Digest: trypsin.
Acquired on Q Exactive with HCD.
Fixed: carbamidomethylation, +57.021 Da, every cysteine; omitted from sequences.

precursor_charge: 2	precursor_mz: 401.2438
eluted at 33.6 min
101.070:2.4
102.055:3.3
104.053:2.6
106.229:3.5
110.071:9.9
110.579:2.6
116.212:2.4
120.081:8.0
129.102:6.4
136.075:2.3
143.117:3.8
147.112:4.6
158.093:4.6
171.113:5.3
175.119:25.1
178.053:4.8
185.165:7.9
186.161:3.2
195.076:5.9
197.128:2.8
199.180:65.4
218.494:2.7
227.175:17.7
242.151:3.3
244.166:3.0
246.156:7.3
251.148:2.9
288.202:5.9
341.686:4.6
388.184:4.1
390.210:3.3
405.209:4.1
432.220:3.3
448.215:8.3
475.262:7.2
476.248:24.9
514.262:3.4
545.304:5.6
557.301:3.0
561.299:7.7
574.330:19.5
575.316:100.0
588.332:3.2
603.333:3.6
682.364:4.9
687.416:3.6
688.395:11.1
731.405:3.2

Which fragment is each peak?
imm(E)	102.055
int. VA-CO	143.117
y1-NH3	158.093
int. VA	171.113
y1	175.119
a2	199.180
b2	227.175
y3-NH3	388.184
y3	405.209
y4	476.248
y5-H2O	557.301
y5	575.316
y6	688.395

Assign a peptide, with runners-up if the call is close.
LIVATER
Confidence: probable
Other contenders: -

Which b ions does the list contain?
b2.

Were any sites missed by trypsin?
None were missed.